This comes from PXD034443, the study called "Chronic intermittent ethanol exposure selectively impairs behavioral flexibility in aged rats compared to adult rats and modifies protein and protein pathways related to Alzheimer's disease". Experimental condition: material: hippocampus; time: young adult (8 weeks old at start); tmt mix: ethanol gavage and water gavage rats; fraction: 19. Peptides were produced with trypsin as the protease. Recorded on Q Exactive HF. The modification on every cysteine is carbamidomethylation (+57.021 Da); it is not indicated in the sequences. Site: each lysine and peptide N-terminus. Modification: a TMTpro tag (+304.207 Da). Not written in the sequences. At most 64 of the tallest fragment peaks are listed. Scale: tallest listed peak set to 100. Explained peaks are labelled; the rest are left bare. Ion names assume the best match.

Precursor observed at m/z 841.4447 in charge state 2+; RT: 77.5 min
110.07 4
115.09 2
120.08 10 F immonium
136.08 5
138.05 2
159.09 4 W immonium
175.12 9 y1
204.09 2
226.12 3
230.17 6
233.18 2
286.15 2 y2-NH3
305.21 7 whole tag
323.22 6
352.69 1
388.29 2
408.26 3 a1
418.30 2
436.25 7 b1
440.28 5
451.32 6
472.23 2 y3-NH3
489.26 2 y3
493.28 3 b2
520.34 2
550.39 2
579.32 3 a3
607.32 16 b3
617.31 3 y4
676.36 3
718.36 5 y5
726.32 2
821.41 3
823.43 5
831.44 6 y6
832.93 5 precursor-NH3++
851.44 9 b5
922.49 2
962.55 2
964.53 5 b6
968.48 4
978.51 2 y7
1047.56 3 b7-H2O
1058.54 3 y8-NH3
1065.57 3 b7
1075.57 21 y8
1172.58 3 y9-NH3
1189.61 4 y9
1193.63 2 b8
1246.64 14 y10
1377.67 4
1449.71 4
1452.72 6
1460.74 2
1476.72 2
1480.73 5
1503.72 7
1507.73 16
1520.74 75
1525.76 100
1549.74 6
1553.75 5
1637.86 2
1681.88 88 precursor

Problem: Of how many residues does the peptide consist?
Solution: The peptide has 11 residues.

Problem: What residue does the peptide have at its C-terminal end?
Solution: R (arginine).

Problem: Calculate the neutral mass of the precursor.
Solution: It comes to 1680.875 Da, via (m/z − 1.00728) × 2.

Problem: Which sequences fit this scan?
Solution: MGNPFLTQWQR [very strong, 99%]

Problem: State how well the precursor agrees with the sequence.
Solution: The mass error is +1.0 ppm, as the calculated m/z is 841.4438.

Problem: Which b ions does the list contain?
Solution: b1, b2, b3, b5, b6, b7 and b8.

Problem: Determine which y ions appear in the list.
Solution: y1, y3, y4, y5, y6, y7, y8, y9 and y10.